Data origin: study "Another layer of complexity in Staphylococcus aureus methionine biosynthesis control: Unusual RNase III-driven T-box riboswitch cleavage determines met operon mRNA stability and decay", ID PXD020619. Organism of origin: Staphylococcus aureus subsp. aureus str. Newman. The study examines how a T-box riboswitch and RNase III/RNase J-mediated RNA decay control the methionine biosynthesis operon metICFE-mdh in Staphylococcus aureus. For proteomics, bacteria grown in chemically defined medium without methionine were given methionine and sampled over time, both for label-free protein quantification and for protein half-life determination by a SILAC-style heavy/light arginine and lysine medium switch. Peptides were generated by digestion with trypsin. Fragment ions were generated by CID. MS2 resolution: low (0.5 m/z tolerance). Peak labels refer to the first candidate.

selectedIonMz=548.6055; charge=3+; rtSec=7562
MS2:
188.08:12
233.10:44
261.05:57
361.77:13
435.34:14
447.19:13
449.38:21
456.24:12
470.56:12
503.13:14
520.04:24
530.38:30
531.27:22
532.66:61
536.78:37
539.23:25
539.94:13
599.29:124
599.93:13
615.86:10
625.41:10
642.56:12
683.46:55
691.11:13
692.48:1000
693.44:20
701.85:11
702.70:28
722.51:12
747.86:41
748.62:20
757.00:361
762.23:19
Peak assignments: y10++ 599.29, y11++ 692.48, y12++ 757.00, b2 261.05, b8++ 530.38, y11-H2O++ 683.46, y12-H2O++ 747.86, a2 233.10
Proposed peptides:
* MEWSQIFHDITTK[+8.0142] [0.99]
Mods: a heavy SILAC label on K13; Formula: C68[13C]6H110N16[15N]2O22S; Precursor error: +2.5 ppm; Share of listed intensity explained: 79%; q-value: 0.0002; Protein: Uracil-DNA glycosylase (ung, A6QEN4); Location: 1-13; Organism: Staphylococcus aureus; Precursor neutral mass: 1642.795 Da; Residues the ladder does not order: S4-H8, D9-K13